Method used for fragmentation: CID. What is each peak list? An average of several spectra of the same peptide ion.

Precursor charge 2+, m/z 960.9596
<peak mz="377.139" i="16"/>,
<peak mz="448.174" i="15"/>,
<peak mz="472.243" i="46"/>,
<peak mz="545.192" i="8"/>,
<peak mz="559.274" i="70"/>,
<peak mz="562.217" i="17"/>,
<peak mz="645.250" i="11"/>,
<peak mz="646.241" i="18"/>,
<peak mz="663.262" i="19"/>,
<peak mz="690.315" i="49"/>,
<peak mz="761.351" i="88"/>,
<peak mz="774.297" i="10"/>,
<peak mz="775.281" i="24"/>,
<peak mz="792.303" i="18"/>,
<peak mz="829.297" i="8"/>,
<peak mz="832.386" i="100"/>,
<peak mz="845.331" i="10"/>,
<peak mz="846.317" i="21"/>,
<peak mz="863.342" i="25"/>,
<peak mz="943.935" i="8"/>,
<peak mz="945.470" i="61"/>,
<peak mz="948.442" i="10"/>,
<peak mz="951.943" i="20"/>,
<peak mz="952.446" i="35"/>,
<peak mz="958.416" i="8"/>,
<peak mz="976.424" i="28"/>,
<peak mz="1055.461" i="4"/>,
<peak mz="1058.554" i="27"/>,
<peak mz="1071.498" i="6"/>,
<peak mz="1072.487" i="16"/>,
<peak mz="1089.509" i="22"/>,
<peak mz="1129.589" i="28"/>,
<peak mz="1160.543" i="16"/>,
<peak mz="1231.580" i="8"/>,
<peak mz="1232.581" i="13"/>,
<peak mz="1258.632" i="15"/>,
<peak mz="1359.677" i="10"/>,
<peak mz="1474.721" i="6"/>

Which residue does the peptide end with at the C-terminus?
R, arginine.

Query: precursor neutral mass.
It comes to 1919.905 Da, via (m/z − 1.00728) × 2.

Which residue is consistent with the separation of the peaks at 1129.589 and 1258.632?
Between the peaks lies a gap of 129.043, matching glutamate (E), for which the residue mass is 129.043.

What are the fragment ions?
377.139 b3+; 448.174 b4+; 472.243 y4+; 545.192 b5-NH3+; 559.274 y5+; 562.217 b5+; 645.250 b6-H2O+; 646.241 b6-NH3+; 663.262 b6+; 690.315 y6+; 761.351 y7+; 774.297 b7-H2O+; 775.281 b7-NH3+; 792.303 b7+; 832.386 y8+; 845.331 b8-H2O+; 846.317 b8-NH3+; 863.342 b8+; 945.470 y9+; 948.442 a9+; 951.943 precursor-H2O++; 952.446 precursor-H2O++ M+1; 958.416 b9-H2O+; 976.424 b9+; 1058.554 y10+; 1071.498 b10-H2O+; 1072.487 b10-NH3+; 1089.509 b10+; 1129.589 y11+; 1160.543 b11+; 1231.580 b12+; 1258.632 y12+; 1359.677 y13+

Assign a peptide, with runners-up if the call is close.
FDNANTEALLAAMSPAER (99%)

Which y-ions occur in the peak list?
y4, y5, y6, y7, y8, y9, y10, y11, y12 and y13.

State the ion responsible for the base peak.
m/z 832.386 represents y8+, namely the last 8 residues (AAMSPAER), charge 1+.